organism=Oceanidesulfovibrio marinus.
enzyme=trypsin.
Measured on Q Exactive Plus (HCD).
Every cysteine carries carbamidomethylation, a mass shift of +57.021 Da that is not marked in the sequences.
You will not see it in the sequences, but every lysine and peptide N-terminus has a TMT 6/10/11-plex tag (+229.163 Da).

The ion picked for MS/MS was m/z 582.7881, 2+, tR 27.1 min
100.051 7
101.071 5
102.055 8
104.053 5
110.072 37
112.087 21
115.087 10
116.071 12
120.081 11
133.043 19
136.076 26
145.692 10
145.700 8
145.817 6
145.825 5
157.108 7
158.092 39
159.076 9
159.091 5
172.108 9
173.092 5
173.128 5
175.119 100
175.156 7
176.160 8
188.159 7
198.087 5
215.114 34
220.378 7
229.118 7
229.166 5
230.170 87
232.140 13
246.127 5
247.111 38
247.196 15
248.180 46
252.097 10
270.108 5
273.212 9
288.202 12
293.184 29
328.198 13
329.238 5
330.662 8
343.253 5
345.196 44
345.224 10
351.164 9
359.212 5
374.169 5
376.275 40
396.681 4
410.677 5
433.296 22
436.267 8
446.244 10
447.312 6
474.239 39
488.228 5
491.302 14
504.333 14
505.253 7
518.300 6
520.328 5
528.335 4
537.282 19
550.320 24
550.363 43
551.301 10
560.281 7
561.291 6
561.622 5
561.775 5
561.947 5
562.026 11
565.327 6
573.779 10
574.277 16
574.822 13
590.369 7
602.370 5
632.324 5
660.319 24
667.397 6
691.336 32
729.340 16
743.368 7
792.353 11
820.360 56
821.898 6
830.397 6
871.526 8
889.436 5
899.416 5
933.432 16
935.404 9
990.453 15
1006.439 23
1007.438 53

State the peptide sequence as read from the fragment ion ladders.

Precursor m/z 582.7881, charge 2+, neutral mass 1163.562 Da.

Starting from water plus a proton (19.018), the y series reads from the C-terminus:
y1 175.119: +156.101 = R
y2 232.140: +57.021 = G
y3 345.224: +113.084 = L/I
y4 505.253: +160.029 = C(+57.02)
y5 691.336: +186.083 = W
Remaining mass between the last y ion and MH+: 473.23 = perhaps D + E, or M(+15.99) + P, after taking off the terminal +229.16 (order unknown)

b ions, from the N-terminus, starting at a proton (1.007):
b1 345.196: +344.189 = D with the terminal +229.16
b2 474.239: +129.043 = E
b3 660.319: +186.080 = W
b5 933.432: +273.113 = perhaps C(+57.02) + L/I, or S + W (order unknown)
b6 990.453: +57.021 = G
Step from the final b ion to the whole peptide (MH+ - H2O): 156.11 = R

This spectrum was matched to DEWCLGR, which has a computed mass of 1163.560 Da. Telling L from I takes more than these masses.

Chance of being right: 99%
Peaks accounted for: 175.119: y1; 230.170: tag ion; 345.196: b1; 158.092: y1-NH3; 474.239: b2; 215.114: y2-NH3; 691.336: y5; 660.319: b3; 112.087: R-NH3 immonium; 133.043: C(cam) immonium; 574.277: precursor-NH3^2; 933.432: b5; 990.453: b6; 328.198: y3-NH3; 232.140: y2; 573.779: precursor-H2O^2; 345.224: y3; 446.244: a2; 102.055: E immonium; 505.253: y4; 157.108: y1-H2O; 159.091: W immonium; 632.324: a3; 488.228: y4-NH3